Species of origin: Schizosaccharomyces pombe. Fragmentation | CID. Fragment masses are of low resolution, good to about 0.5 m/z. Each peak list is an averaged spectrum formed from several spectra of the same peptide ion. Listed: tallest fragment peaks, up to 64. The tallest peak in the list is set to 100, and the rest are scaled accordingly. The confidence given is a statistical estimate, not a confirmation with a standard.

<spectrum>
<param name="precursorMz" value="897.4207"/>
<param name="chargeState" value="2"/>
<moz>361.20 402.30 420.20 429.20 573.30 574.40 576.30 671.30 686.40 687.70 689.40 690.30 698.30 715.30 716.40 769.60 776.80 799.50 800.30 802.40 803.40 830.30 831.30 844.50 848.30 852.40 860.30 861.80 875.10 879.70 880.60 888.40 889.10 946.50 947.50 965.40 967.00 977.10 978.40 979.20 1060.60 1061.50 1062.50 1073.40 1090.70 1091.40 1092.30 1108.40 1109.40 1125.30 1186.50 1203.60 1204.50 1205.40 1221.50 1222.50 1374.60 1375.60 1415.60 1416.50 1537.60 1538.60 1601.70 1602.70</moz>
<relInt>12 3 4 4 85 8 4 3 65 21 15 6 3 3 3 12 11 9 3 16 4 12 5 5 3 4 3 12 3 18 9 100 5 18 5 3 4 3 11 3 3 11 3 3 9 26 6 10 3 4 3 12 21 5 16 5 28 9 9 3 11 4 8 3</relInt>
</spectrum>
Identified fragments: 361.20 [y3 +ADR]; 573.30 [y5 +PD]; 686.40 [y6 +L]; 799.50 [y7 +I]; 946.50 [y8 +F]; 1061.50 [y9 +D]; 1374.60 [y12 +PSE]; 687.70 [y12²⁺]; 1537.60 [y13 +Y]; 769.60 [y13²⁺]; 420.20 [b3 +QQY]; 848.30 [b7]; 1108.40 [b9 +FI]; 1221.50 [b10 +L]; 402.30 [b3-H2O]; 715.30 [b6-H2O]; 830.30 [b7-H2O]; 978.40 [b8-NH3]; 1091.40 [b9-NH3]; 1203.60 [b10-H2O]; 1204.50 [b10-NH3]; 1415.60 [b12-H2O]; 1601.70 [b14-H2O]; 576.30 [a5]; 888.40 [precursor-H2O²⁺]; 574.40 [y5 13C]; 947.50 [y8 13C]; 1062.50 [y9 13C]; 1092.30 [b9-NH3 13C]; 1109.40 [b9 13C]; 1205.40 [b10-NH3 13C]; 1222.50 [b10 13C]; 1375.60 [y12 13C]; 1538.60 [y13 13C]
Top candidate: QQYPSEDFILPDADR
Reliability: 99%
Mods: none | Calculated mass: 1792.8268 Da | Bonds covered: 8 of 14 | Protein match: Aspartate--tRNA ligase, cytoplasmic (dps1, O74407) | Residues: 388-402 | Taxon: Schizosaccharomyces pombe | Residues whose order the peaks leave open: P4-E6, P11-D12, A13-R15